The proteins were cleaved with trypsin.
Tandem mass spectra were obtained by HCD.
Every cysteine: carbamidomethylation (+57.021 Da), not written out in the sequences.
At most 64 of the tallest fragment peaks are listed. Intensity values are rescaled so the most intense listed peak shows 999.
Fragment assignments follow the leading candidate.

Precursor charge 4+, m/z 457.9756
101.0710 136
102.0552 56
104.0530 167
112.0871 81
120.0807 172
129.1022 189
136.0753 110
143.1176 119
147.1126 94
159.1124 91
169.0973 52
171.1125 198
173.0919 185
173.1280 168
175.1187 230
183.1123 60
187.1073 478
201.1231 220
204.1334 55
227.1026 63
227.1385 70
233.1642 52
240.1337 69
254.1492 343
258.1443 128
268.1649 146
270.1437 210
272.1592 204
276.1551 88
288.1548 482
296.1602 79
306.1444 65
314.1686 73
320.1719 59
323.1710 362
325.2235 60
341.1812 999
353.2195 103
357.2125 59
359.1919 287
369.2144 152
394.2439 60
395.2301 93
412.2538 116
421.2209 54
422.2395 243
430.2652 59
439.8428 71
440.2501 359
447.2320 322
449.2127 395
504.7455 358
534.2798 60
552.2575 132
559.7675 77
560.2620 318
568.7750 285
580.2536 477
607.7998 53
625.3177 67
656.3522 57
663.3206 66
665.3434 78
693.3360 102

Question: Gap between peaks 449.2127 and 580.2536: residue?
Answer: They sit 131.0409 apart, and that matches methionine (M) (residue mass 131.0405).

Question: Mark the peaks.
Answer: y1+ +R = 175.1187, y4++ +GYR = 276.1551, y7++ +NVE = 447.2320, y8++ +D = 504.7455, y9++ +Q = 568.7750, y10++ +L = 625.3177, b2+ +RY = 320.1719, b3+ +E = 449.2127, b4+ +M = 580.2536, b5+ +L = 693.3360, b13+++ = 552.2575, y4-NH3+ = 534.2798, y5-NH3+ = 663.3206, y9-H2O++ = 559.7675, y9-NH3++ = 560.2620, a3+ = 421.2209, a5+ = 665.3434, immonium Q = 101.0710, immonium E = 102.0552, immonium M = 104.0530, immonium R-NH3 = 112.0871, immonium Y = 136.0753

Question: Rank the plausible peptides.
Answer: RYEMLQDNVEGYRR
Posterior probability: 99%

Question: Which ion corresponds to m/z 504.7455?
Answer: Ion y8++ is the peak at m/z 504.7455: the last 8 residues (DNVEGYRR), charge 2+.

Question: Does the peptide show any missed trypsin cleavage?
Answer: Total missed: 2 (after R1 and R13).

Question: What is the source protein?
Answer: Nucleoprotein TPR (TPR, P12270), residues 724 to 737.

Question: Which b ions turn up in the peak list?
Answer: b2, b3, b4, b5 and b13.